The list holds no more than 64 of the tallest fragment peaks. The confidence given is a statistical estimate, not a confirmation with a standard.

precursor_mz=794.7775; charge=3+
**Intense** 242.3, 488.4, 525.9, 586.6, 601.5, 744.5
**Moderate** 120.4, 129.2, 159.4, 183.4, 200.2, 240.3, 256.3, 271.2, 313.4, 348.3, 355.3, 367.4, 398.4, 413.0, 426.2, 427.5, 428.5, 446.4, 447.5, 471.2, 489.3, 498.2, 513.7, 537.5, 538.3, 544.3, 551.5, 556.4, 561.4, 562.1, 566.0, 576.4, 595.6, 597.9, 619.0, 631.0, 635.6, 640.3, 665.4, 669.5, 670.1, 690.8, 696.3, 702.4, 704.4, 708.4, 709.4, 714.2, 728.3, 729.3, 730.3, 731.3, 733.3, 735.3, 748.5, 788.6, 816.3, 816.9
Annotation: 488.4: y4 | 586.6: b13-18^2+ | 242.3: b3 | 601.5: y5 | 595.6: b13^2+ | 398.4: a5 | 355.3: b4 | 631.0: b14^2+ | 129.2: b2 | 635.6: b7-18 | 561.4: y10^2+ | 788.6: parent-18^3+ | 489.3: y4 iso1
Best candidate: GALLAVKPLGPTAAFSASQIPSER isolated at M+1
Match probability: 85%
Modifications: none; Molecular formula: C107H177N29O32; Monoisotopic mass: 2380.3114 Da; Intensity explained: 34%; Neutral mass: 2381.311 Da (M+1 peak)

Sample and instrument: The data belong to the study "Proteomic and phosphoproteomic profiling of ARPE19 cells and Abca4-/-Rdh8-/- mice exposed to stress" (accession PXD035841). The study's record names Homo sapiens and Mus musculus. Sample details: genotype: Abca4-/-Rdh8-/- double knockout; material: retina. Protease used: trypsin. Instrument: Orbitrap Fusion Lumos (fragmentation by HCD). Fragment m/z values are accurate only to about 0.5.